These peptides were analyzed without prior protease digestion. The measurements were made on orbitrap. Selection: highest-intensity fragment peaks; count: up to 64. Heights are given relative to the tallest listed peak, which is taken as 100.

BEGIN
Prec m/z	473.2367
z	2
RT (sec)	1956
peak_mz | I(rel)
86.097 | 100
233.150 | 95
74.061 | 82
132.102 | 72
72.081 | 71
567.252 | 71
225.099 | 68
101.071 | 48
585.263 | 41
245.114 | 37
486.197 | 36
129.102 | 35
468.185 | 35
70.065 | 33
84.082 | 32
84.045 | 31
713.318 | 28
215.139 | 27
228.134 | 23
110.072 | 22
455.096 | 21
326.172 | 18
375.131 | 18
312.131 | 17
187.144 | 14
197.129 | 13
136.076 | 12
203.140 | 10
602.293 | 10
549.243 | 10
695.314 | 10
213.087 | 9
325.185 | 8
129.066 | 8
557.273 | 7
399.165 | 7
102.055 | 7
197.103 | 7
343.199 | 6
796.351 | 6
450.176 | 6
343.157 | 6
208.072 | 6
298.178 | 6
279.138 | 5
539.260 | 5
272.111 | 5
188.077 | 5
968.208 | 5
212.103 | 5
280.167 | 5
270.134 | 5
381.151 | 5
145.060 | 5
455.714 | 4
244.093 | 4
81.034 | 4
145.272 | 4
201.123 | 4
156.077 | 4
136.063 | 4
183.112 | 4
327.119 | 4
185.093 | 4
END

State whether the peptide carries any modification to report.
No modifications to list.

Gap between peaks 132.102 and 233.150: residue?
Peak-to-peak difference 101.048; matches threonine (T), residue mass 101.048.

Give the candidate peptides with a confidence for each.
SHSSSVQTL
Certainty: very high, 99%

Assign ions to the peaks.
- y1, 132.102
- y2, 233.150
- b2, 225.099
- b3, 312.131
- b4, 399.165
- b5, 486.197
- b6, 585.263
- b7, 713.318
- y2-H2O, 215.139
- y3-H2O, 343.199
- b4-H2O, 381.151
- b5-H2O, 468.185
- b6-H2O, 567.252
- b7-H2O, 695.314
- b8-H2O, 796.351
- a2, 197.103
- a6, 557.273
- internal-VQ, 228.134
- imm. V, 72.081
- imm. T, 74.061
- imm. Q-NH3, 84.045
- imm. L/I, 86.097
- imm. Q, 101.071
- imm. H, 110.072

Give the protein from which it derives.
Germinal-center associated nuclear protein (MCM3AP, O60318), residues 65 to 73.

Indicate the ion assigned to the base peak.
Assignment for m/z 86.097: imm. L/I, i.e. the immonium ion of leucine or isoleucine.